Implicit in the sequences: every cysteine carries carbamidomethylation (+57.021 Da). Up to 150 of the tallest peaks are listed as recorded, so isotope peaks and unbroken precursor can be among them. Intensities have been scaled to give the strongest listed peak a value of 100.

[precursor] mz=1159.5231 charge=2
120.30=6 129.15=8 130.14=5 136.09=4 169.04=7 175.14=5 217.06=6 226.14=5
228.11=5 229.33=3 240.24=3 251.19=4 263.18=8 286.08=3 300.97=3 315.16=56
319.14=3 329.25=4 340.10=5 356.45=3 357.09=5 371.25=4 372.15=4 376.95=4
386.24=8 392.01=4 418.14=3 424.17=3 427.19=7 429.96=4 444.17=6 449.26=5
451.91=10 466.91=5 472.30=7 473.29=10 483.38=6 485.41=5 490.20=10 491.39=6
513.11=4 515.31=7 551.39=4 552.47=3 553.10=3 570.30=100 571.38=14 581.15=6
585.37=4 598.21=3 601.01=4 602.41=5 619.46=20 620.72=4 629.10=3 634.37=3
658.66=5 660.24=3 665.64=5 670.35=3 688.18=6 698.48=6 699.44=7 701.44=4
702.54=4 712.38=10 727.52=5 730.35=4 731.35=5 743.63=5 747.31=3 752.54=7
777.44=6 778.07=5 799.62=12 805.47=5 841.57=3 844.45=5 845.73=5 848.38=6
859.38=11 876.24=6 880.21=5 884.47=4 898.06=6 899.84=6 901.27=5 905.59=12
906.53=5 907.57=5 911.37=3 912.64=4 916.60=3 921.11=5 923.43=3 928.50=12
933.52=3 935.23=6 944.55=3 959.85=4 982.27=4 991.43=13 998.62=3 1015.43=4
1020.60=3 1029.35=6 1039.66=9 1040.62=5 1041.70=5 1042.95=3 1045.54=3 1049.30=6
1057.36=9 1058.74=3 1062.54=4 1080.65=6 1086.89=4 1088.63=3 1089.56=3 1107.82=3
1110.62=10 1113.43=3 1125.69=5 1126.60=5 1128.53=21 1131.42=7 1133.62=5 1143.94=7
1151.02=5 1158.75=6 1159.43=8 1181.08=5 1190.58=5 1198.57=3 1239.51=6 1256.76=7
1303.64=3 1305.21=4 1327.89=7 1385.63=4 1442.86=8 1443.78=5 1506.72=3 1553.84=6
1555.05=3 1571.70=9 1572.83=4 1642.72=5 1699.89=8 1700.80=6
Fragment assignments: 315.16 y_3 +PAK, 386.24 y_4 +A, 473.29 y_5 +S, 570.30 y_6 +P, 698.48 y_7 +Q, 799.62 y_8 +T, 928.50 y_9 +E, 1057.36 y_10 +E, 1128.53 y_11 +A, 1385.63 y_13 +EQ, 1442.86 y_14 +G, 1571.70 y_15 +E, 1642.72 y_16 +A, 1699.89 y_17 +G, 263.18 b_2 +FD, 490.20 b_4 +LN, 619.46 b_5 +E, 747.31 b_7 +GA, 933.52 b_9 +EG, 1062.54 b_10 +E, 1190.58 b_11 +Q, 129.15 y_1-H2O, 1039.66 y_10-H2O, 1110.62 y_11-H2O, 472.30 b_4-H2O, 730.35 b_7-NH3, 859.38 b_8-NH3, 848.38 a_8, 571.38 y_6 M+1, 1040.62 y_10-H2O M+1, 1443.78 y_14 M+1, 1572.83 y_15 M+1, 1700.80 y_17 M+1
Best hit: FDLNEGAEGEQAEETQPSAPAK
Posterior probability: 99%
Also possible: none in contention
Mods: none
Matched intensity: 42%
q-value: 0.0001
Observed mass: 2317.032 Da
Order not fixed by the main ion series: F1-D2, L3-N4, P20-K22

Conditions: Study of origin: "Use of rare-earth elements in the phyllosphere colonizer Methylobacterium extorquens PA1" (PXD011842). Sample: Methylorubrum extorquens PA1. Experimental condition: strain: PA1; material: bacterial cells. Peptides were produced with trypsin as the protease. Fragmentation: HCD; instrument: Orbitrap Fusion. Expect fragment mass errors of up to 0.5 m/z.